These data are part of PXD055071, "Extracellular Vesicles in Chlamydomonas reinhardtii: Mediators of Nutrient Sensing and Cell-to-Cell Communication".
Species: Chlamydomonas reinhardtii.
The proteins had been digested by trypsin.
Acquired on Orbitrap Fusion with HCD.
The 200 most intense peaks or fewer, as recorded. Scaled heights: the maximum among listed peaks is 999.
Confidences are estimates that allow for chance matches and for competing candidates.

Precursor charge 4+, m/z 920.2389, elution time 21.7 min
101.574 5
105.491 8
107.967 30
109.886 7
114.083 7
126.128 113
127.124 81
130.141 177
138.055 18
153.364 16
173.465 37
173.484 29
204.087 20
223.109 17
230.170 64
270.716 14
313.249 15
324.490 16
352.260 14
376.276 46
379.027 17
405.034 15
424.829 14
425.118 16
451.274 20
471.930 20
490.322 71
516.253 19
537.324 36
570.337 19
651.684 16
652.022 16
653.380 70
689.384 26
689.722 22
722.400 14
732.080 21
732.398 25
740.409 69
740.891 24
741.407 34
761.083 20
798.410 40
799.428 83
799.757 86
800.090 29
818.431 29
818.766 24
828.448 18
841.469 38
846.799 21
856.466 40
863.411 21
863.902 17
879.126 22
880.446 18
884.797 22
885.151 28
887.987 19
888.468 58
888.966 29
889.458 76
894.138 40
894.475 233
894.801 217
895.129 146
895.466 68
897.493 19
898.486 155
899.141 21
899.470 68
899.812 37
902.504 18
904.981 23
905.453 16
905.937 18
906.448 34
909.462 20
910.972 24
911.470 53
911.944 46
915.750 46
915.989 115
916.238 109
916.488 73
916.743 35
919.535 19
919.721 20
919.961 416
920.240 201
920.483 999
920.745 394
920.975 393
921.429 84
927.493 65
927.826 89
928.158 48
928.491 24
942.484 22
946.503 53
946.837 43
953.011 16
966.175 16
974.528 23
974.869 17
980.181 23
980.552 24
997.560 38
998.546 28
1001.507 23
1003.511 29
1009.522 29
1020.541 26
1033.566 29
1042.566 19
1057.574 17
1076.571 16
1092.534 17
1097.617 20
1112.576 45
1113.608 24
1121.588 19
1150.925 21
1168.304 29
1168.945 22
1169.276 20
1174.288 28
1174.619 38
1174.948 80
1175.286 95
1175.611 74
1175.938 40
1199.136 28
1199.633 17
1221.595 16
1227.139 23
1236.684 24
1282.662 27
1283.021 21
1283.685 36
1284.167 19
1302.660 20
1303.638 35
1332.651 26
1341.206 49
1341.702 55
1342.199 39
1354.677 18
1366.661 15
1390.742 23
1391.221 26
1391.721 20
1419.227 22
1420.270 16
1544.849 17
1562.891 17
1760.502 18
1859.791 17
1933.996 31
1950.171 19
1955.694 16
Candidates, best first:
#1 (+229.16)-AK(+229.16)ENATYEDDK(+229.16)LQSDGLDVGTSYNK(+229.16): high
Formula: C148[13C]16H261N35[15N]4O55
Precursor mass error: +0.6 ppm
Share of listed intensity explained: 42%
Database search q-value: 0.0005
Labelled peaks:
* 376.276 = y1
* 490.322 = y2
* 653.380 = y3
* 740.409 = y4
* 841.469 = y5
* 898.486 = y6
* 997.560 = y7
* 1112.576 = y8
* 1282.662 = y10
* 451.274 = b4 2+
* 537.324 = b6 2+
* 1236.684 = b7
* 740.891 = b9 2+
* 798.410 = b10 2+
* 651.684 = b11 3+
* 1033.566 = b12 2+
* 689.384 = b12 3+
* 1097.617 = b13 2+
* 732.080 = b13 3+
* 761.083 = b14 3+
* 799.428 = b15 3+
* 1227.139 = b16 2+
* 818.431 = b16 3+
* 1283.685 = b17 2+
* 1341.206 = b18 2+
* 894.475 = b18 3+
* 1390.742 = b19 2+
* 927.493 = b19 3+
* 1419.227 = b20 2+
* 946.503 = b20 3+
* 980.181 = b21 3+
* 722.400 = y4-H2O
* 915.750 = prec-H2O 4+
* 915.989 = prec-NH3 4+
* 920.240 = prec 4+
* 230.170 = cleaved tag
* 126.128 = tag reporter
* 127.124 = tag reporter
* 130.141 = tag reporter
* 652.022 = b11 3+ isotope
* 689.722 = b12 3+ isotope
* 741.407 = y4 isotope
* 799.757 = b15 3+ isotope
* 800.090 = b15 3+ 2nd isotope
* 818.766 = b16 3+ isotope
* 894.801 = b18 3+ isotope
* 895.129 = b18 3+ 2nd isotope
* 895.466 = b18 3+ 3rd isotope
* 916.238 = prec-NH3 4+ isotope
* 916.488 = prec-NH3 4+ 2nd isotope
* 916.743 = prec-NH3 4+ 3rd isotope
* 927.826 = b19 3+ isotope
* 928.158 = b19 3+ 2nd isotope
* 928.491 = b19 3+ 3rd isotope
* 946.837 = b20 3+ isotope
* 1341.702 = b18 2+ isotope
* 1342.199 = b18 2+ 2nd isotope